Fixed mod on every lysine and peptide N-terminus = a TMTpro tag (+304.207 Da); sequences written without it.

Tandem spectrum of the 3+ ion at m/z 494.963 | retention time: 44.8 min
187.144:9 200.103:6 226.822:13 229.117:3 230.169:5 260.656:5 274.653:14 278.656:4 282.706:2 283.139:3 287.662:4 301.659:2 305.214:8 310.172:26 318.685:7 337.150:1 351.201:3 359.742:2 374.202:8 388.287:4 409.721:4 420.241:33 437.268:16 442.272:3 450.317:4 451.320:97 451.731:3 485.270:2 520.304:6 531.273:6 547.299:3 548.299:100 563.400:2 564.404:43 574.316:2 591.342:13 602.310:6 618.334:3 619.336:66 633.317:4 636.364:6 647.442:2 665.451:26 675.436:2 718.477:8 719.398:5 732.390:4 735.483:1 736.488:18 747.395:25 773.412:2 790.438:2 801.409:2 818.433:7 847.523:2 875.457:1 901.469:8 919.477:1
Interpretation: DQAQATLK (high)
PTMs: only the fixed ones
Explained intensity: 74%
Observed mass: 1481.867 Da
Fragment annotation: 548.299 = b2 | 451.320 = y1 | 619.336 = b3 | 564.404 = y2 | 420.241 = b1 | 665.451 = y3 | 747.395 = b4 | 736.488 = y4 | 591.342 = a3 | 718.477 = y4-H2O | 305.214 = intact tag | 901.469 = b6-H2O | 818.433 = b5 | 602.310 = b3-NH3 | 531.273 = b2-NH3 | 200.103 = internal QA | 520.304 = a2 | 719.398 = a4 | 282.706 = y2 2+ | 359.742 = y4-H2O 2+ | 647.442 = y3-H2O | 847.523 = y5-NH3 | 801.409 = b5-NH3 | 790.438 = a5 | 919.477 = b6

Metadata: The digestion used trypsin. The measurements were made on Orbitrap Fusion Lumos.